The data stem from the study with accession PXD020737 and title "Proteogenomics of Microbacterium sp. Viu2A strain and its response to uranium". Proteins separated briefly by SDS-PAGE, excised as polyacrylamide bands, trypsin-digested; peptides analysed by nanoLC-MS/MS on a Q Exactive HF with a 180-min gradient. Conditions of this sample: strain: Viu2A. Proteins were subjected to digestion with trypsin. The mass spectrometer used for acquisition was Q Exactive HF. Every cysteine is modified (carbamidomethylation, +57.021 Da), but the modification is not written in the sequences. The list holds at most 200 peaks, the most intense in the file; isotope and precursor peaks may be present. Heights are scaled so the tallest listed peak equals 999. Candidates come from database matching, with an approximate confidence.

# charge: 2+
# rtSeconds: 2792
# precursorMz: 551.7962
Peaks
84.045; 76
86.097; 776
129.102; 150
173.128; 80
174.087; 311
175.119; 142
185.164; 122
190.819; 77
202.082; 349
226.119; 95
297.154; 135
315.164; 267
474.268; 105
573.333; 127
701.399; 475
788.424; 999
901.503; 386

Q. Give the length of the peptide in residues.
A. The peptide is 11 residues long.

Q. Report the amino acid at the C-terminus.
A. R, arginine.

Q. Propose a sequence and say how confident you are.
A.
1) NSLSGAVEAVR, confident

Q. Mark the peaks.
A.
immonium E-H2O: 84.045
immonium L/I: 86.097
a2: 174.087
y1: 175.119
b2: 202.082
b3-H2O: 297.154
b3: 315.164
y4: 474.268
y5: 573.333
y7: 701.399
y8: 788.424
y9: 901.503

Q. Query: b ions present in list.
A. b2 and b3.

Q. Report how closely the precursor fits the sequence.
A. Error in ppm: 0.0 (calculated m/z 551.7962).